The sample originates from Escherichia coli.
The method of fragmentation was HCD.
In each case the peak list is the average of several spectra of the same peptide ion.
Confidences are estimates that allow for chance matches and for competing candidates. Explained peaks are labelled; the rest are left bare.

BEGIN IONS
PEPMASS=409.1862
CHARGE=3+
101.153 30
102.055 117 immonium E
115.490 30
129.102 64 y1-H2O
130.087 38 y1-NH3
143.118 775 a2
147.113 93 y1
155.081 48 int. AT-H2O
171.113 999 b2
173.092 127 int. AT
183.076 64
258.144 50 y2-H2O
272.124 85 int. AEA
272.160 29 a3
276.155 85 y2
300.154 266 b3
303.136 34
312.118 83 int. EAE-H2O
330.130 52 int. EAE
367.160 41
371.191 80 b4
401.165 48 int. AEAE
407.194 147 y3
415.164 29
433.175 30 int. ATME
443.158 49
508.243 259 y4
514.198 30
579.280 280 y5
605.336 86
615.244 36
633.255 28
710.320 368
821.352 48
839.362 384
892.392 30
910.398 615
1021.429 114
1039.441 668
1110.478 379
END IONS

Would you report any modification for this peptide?
Yes, specifically oxidation on M6.

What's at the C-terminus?
Lysine (K)

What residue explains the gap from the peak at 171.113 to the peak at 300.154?
The gap comes to 129.041. The residue that fits is glutamate (E), residue mass 129.043.

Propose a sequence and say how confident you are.
1. VAEAEM[Oxidation]ATMEK (99%)

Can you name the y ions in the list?
y1, y2, y3, y4 and y5.

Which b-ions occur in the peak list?
b2, b3 and b4.